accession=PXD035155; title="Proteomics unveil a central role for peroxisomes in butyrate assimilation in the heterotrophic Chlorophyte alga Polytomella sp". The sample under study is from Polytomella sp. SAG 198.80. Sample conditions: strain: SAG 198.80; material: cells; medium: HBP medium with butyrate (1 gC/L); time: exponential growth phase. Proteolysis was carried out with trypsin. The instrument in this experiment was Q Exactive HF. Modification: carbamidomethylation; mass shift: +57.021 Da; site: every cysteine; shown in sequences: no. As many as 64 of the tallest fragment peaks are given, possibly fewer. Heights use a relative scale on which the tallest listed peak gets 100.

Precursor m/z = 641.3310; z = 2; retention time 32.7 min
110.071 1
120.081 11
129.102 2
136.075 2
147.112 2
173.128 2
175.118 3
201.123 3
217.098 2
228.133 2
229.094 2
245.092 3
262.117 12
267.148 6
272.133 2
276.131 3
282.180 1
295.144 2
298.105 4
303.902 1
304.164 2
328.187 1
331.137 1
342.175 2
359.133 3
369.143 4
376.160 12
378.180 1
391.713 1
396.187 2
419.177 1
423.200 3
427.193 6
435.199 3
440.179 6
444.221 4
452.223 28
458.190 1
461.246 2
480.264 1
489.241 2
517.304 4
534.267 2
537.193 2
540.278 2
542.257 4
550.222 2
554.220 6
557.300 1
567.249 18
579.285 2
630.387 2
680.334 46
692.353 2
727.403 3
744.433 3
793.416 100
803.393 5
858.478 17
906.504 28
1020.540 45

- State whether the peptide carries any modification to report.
  Nope.

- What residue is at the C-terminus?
  Arginine, written R.

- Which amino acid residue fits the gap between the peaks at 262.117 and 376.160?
  The interval measures 114.043 and matches asparagine (N), residue mass 114.043.

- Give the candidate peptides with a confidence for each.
  FNNILIDYNR (confidence 99%)

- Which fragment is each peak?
  793.42 y6, 680.33 y5, 1020.54 y8, 452.22 y3, 906.50 y7, 567.25 y4, 262.12 b2, 376.16 b3, 120.08 imm F, 175.12 y1, 359.13 b3-NH3, 245.09 b2-NH3, 435.20 y3-NH3, 136.08 imm Y, 461.25 a4, 342.18 NNI internal, 550.22 y4-NH3, 272.13 y2-NH3, 489.24 b4, 229.09 NN internal, 228.13 NI internal

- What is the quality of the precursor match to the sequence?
  Referenced to the computed m/z of 641.3329, the error is -3.0 ppm.